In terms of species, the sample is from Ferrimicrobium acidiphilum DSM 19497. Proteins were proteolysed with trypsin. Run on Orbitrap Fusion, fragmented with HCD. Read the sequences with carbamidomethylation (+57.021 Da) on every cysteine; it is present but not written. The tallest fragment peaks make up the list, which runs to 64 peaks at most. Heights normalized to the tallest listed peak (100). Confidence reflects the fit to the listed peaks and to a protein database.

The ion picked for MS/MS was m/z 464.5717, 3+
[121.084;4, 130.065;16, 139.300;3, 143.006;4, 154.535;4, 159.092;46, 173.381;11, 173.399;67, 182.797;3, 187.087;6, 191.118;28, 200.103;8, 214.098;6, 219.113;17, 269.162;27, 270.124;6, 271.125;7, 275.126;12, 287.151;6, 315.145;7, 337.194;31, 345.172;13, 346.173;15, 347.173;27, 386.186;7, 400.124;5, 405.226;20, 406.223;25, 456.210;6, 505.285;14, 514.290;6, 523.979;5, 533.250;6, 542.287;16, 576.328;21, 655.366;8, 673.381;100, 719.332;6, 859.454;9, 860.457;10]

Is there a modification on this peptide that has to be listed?
No, nothing to report.

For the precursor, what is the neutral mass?
Take the m/z, subtract 1.00728, multiply what remains by 3, and you get 1390.693 Da.

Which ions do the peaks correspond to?
m/z 673.381: y6
m/z 159.092: imm(W)
m/z 337.194: y6 2+
m/z 191.118: a2
m/z 269.162: y2
m/z 347.173: b3
m/z 406.223: y3
m/z 576.328: y5
m/z 405.226: int. PAVH
m/z 219.113: b2
m/z 542.287: int. PAVHH
m/z 505.285: y4
m/z 275.126: int. HH
m/z 860.457: y7 iso1
m/z 859.454: y7
m/z 200.103: int. AQ
m/z 315.145: int. QW
m/z 386.186: int. AQW
m/z 287.151: int. QW-CO
m/z 533.250: b4
m/z 719.332: b5

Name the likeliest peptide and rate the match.
- FAQWWPAVHHL	99%

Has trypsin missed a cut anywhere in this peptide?
No site was missed.

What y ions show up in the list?
y2, y3, y4, y5, y6 and y7.

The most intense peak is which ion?
That's y6 at m/z 673.381, in other words the last 6 residues (PAVHHL), charge 1+.